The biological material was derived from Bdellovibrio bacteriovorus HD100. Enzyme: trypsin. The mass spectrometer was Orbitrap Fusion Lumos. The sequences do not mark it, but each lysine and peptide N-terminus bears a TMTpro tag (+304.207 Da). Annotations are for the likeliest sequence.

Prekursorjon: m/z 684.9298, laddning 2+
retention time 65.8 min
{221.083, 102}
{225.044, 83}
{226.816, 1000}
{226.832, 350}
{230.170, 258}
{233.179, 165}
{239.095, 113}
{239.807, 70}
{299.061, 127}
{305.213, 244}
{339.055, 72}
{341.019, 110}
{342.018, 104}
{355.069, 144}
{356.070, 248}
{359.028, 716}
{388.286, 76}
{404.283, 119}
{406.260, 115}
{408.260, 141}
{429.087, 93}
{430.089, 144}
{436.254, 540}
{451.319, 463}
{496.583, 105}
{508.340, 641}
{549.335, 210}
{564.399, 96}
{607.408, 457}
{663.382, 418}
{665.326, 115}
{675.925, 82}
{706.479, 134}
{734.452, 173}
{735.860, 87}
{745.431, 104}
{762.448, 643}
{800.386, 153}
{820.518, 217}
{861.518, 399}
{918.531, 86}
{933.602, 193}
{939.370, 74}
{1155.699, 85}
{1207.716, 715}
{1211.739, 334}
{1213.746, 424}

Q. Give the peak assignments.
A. 451.319 (y1), 508.340 (y2), 607.408 (y3), 706.479 (y4), 820.518 (y5), 933.602 (y6), 436.254 (b1), 549.335 (b2), 663.382 (b3), 762.448 (b4), 861.518 (b5), 918.531 (b6), 408.260 (a1), 734.452 (a4), 675.925 (p-H2O(2+)), 305.213 (whole tag)

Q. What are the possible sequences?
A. MINVVGK
ID confidence: secure
Alternatives: none found

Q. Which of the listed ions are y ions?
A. y1, y2, y3, y4, y5 and y6.